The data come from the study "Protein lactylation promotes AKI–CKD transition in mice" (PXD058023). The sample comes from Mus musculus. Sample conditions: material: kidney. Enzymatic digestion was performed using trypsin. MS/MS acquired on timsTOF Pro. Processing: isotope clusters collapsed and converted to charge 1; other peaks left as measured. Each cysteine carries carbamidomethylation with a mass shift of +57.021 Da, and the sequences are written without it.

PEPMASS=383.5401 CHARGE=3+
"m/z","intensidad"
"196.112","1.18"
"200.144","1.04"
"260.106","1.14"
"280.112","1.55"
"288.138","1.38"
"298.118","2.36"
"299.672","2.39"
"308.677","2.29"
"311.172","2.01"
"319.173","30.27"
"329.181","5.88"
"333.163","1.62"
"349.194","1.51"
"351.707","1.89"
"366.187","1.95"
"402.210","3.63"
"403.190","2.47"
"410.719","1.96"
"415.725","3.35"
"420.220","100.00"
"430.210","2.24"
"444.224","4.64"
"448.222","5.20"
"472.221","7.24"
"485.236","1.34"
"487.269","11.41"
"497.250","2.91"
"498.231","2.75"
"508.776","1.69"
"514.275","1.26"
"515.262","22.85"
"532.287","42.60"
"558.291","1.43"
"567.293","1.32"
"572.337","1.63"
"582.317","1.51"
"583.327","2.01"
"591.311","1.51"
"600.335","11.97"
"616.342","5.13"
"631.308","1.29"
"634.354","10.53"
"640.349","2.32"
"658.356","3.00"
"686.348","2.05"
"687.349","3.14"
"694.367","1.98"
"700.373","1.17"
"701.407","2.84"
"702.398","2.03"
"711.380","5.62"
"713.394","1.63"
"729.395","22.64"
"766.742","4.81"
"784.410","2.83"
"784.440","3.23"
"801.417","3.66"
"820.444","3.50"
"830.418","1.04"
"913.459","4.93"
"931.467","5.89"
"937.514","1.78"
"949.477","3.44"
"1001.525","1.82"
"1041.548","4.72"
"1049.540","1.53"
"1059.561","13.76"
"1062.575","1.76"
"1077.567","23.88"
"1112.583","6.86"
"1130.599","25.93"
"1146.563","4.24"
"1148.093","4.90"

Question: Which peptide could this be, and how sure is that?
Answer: AKEWK[hydroxyisobutyryl]TSGR, probable, 90%

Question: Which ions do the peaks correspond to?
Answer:
319.173  y3
420.220  y4
634.354  y5
410.719  y6^2
949.477  y7
1077.567  y8
329.181  b3
515.262  b4
729.395  b5
415.725  b6^2
402.210  y4-18
403.190  y4-17
616.342  y5-18
308.677  y5-18^2
931.467  y7-18
1059.561  y8-18
311.172  b3-18
497.250  b4-18
498.231  b4-17
711.380  b5-18
487.269  a4
444.224  internal KEW
631.308  internal EWK[hydroxyisobutyryl]T
658.356  internal KEWK[hydroxyisobutyryl]

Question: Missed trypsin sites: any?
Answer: 1, C-terminal to K2.

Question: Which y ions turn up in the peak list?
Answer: y3, y4, y5, y6, y7 and y8.

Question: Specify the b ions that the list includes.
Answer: b3, b4, b5 and b6.